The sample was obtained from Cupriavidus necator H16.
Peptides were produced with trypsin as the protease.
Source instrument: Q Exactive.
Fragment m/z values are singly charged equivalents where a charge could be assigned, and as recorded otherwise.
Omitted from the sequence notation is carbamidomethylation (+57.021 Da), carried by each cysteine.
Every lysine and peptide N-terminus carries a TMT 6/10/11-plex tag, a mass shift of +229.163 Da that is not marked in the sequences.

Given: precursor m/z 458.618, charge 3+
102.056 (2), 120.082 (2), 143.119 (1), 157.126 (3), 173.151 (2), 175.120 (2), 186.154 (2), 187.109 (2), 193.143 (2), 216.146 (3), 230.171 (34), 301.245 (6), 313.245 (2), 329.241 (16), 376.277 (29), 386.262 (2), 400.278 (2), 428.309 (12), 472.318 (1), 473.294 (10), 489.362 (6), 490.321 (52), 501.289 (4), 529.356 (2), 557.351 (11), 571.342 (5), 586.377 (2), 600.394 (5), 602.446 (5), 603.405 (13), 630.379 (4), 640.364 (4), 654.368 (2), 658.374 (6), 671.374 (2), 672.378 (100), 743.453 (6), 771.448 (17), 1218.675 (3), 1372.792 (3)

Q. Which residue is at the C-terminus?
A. Residue: lysine (K).

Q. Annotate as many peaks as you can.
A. 102.056: imm. E, 230.171: intact tag, 301.245: a1, 329.241: b1, 376.277: y1, 428.309: b2, 473.294: y2-NH3, 490.321: y2, 529.356: a3, 557.351: b3, 586.377: y3-NH3, 603.405: y3, 654.368: b4-H2O, 672.378: b4, 743.453: a5, 771.448: b5

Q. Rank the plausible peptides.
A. VVEDVLNK
Posterior probability: 0.99

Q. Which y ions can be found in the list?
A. y1, y2 and y3.

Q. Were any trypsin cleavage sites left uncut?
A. Missed sites: 0.

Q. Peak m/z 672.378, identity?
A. The ion observed at m/z 672.378 is b4. It represents the first 4 residues (VVED), charge 1+.

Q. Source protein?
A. ABC-type transporter, periplasmic component (H16_A0935, Q0KD40), residues 286 to 293.